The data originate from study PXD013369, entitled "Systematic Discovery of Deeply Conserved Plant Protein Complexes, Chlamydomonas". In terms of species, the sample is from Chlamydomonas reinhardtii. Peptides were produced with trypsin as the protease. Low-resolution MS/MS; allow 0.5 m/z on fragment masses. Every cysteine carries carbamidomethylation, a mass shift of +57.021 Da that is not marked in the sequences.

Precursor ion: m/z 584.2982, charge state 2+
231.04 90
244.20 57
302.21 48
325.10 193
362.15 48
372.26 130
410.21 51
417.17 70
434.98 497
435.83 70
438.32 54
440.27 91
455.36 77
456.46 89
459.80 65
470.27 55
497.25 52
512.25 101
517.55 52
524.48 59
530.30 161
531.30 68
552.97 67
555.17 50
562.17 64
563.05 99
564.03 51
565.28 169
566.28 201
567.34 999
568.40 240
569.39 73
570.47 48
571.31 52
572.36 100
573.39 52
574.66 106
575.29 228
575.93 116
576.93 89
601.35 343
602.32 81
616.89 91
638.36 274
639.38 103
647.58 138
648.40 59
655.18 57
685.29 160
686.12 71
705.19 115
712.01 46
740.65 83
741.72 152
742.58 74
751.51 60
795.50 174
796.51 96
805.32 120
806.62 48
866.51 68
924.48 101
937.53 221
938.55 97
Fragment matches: 244.20 [y2 +PK]; 470.27 [y4 +PE]; 567.34 [y5 +P]; 638.36 [y6 +A]; 751.51 [y7 +L]; 866.51 [y8 +D]; 937.53 [y9 +A]; 231.04 [b2 +TE]; 302.21 [b3 +A]; 417.17 [b4 +D]; 530.30 [b5 +L]; 601.35 [b6 +A]; 795.50 [b8 +PP]; 924.48 [b9 +E]; 512.25 [b5-H2O]; 575.29 [p-H2O^2]; 531.30 [b5+i]; 568.40 [y5+i]; 602.32 [b6+i]; 639.38 [y6+i]; 796.51 [b8+i]; 938.55 [y9+i]
Top hit: TEADLAPPEPK
Probability correct: 99%
Modifications: none | Theoretical neutral mass: 1166.5819 Da | Precursor mass error: -0.1 ppm | Share of listed intensity explained: 48% | Bonds covered: 8 of 10 | Source protein: glutamine--tRNA ligase (CHLRE_14g614900v5, A0A2K3CXL9) | Residues: 194-204 | Species: Chlamydomonas reinhardtii | Precursor neutral mass: 1166.582 Da | Order not fixed by the main ion series: T1-E2, P10-K11